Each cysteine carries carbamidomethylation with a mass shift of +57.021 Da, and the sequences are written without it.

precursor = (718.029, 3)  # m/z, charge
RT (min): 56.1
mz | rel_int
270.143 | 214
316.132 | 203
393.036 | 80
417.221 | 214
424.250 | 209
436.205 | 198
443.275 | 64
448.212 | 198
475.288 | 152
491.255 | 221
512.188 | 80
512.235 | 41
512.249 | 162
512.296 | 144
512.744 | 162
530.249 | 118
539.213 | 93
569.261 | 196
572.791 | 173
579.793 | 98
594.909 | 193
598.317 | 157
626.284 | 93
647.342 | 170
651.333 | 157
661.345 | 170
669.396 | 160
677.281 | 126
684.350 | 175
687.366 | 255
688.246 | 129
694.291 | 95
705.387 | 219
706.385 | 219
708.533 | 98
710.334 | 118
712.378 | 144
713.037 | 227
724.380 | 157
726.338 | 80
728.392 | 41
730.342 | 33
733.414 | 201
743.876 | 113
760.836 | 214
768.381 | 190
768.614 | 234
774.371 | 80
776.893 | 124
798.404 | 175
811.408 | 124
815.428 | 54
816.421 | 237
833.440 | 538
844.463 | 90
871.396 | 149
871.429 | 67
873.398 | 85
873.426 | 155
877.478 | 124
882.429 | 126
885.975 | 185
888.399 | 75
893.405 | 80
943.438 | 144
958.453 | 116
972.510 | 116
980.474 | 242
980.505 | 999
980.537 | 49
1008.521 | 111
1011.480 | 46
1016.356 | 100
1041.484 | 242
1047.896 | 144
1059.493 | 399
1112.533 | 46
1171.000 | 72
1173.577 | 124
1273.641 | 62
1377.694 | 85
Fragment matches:
- b5-NH3^2, 270.143
- y7^2, 417.221
- b4-H2O, 424.250
- b8^2, 436.205
- y4, 475.288
- b10^2, 530.249
- b12-H2O^2, 651.333
- y6-H2O, 687.366
- y6, 705.387
- y7-H2O, 815.428
- y7-NH3, 816.421
- y7, 833.440
- b8, 871.429
- b9, 958.453
- y8, 980.505
- b10-H2O, 1041.484
- b10, 1059.493
Call: AEKLNEADSTIFQTESQLK (0.90)
Mods: none; Theoretical neutral mass: 2151.0695 Da; Cleavages seen: 7 of 18; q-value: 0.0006; Protein match: Chaperone protein DnaK (dnaK, A5FGL1); Organism: Flavobacterium johnsoniae

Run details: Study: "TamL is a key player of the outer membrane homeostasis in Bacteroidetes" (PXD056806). Material from Flavobacterium johnsoniae was analysed. Conditions of this sample: medium: CYE medium. Digest: trypsin. Instrument used: timsTOF Pro.